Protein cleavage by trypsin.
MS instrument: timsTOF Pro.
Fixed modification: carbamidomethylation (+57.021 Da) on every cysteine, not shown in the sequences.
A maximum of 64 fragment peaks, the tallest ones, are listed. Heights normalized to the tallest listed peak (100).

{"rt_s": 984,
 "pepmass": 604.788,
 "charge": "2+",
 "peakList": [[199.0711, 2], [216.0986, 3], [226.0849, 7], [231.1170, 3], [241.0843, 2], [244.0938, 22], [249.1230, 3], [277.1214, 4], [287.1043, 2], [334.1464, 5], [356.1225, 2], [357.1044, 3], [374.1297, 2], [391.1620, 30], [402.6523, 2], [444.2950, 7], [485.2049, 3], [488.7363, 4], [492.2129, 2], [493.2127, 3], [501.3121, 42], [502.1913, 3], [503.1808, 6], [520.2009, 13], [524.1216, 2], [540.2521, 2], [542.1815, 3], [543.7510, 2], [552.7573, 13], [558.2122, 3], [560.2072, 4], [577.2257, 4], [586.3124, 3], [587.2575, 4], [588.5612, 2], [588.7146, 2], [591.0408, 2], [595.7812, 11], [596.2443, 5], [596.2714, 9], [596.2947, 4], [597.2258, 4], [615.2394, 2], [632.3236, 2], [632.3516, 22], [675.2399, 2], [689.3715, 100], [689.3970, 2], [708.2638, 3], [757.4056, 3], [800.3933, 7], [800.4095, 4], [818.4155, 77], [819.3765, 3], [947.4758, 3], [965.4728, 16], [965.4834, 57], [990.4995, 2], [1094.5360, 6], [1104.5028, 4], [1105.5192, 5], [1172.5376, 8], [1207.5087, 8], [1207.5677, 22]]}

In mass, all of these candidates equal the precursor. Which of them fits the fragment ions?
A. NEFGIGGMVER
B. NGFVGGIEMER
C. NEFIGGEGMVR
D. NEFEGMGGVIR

D (NEFEGMGGVIR). b and y ions with a match: 5 for A, 1 for B, 5 for C and 12 for D.

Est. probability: 99%
Peak assignments:
689.3715	y7
818.4155	y8
965.4834	y9
501.3121	y5
391.1620	b3
244.0938	b2
632.3516	y6
520.2009	b4
595.7812	p-H2O++
596.2714	p-NH3++
444.2950	y4
226.0849	b2-H2O
1094.5360	y10
503.1808	b4-NH3
800.4095	y8-H2O
577.2257	b5
560.2072	b5-NH3
947.4758	y9-H2O
708.2638	b6
502.1913	b4-H2O
216.0986	a2
374.1297	b3-NH3